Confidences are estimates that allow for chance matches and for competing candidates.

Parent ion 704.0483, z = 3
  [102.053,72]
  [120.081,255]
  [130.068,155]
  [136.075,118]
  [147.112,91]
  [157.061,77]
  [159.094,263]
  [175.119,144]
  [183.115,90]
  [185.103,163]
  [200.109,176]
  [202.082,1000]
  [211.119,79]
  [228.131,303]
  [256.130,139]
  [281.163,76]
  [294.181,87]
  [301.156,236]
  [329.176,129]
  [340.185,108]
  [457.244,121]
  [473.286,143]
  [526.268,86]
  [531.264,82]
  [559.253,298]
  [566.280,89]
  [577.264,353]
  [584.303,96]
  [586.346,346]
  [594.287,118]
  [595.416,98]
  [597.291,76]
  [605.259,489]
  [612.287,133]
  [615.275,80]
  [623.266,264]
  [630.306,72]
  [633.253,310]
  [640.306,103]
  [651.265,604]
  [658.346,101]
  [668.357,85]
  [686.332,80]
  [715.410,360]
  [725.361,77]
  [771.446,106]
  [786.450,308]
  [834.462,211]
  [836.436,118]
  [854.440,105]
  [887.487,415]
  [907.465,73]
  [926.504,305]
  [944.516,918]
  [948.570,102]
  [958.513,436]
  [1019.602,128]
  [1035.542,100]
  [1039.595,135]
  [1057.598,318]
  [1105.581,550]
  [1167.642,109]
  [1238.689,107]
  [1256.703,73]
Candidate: INTPELWAQLGTAELNALR [0.99]
Modifications: none
Chemical formula: C94H152N26O29
Matched intensity: 37%
Bonds covered: 11 of 18
Neutral mass: 2109.123 Da
Residues whose order the peaks leave open: I1-N2, P4-L6, A8-Q9, E14-L15, N16-L18
Fragment annotation: 159.094 is imm W | 175.119 is y1 | 228.131 is b2 | 329.176 is b3 | 340.185 is int. PEL | 473.286 is y4 | 526.268 is int. PELW | 668.357 is b6 | 715.410 is y6 | 725.361 is int. PELWAQ | 786.450 is y7 | 836.436 is b7-H2O | 854.440 is b7 | 887.487 is y8 | 907.465 is b8-H2O | 926.504 is y9-H2O | 944.516 is y9 | 1035.542 is b9-H2O | 1039.595 is y10-H2O | 1057.598 is y10 | 1167.642 is y11-H2O | 1238.689 is y12-H2O | 1256.703 is y12

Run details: The peptides result from digestion with trypsin.